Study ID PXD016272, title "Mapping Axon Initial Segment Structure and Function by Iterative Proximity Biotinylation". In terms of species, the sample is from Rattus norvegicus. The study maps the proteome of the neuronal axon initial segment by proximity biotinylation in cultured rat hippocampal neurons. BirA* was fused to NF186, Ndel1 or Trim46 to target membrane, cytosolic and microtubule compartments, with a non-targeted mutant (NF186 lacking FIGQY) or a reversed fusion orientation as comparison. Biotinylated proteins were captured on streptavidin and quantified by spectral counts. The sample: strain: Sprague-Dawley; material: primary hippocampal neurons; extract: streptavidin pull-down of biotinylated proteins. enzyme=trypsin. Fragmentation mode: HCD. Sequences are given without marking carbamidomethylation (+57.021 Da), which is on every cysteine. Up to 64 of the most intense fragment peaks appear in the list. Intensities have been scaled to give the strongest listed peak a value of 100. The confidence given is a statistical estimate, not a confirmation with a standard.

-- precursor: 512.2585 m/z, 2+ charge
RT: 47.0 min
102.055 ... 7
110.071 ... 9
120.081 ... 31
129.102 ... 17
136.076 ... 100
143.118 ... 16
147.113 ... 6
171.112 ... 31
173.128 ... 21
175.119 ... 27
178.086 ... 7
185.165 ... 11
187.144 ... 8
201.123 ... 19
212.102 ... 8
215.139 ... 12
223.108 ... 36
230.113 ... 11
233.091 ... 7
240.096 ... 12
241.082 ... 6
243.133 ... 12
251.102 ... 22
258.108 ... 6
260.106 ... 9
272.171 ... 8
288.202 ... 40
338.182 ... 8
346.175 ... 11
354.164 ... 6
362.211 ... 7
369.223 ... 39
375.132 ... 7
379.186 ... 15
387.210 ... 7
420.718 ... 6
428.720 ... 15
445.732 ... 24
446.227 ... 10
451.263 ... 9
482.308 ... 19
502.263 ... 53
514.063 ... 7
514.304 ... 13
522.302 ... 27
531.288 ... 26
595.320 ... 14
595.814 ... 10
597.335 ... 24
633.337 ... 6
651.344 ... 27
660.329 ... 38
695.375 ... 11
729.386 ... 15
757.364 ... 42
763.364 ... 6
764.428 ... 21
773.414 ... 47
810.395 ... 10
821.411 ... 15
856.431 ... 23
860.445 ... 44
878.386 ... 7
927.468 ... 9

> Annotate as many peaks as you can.
* 136.076 = imm(Y)
* 773.414 = y6
* 860.445 = y7
* 288.202 = y2
* 660.329 = y5
* 223.108 = a2
* 175.119 = y1
* 531.288 = y4
* 251.102 = b2
* 346.175 = b3-H2O
* 387.210 = y6^2
* 102.055 = imm(E)
* 233.091 = b2-H2O

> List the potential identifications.
1) YSLEQDIR, high, 99%

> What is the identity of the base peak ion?
The peak at m/z 136.076 is assigned to imm(Y), which represents the immonium ion of tyrosine.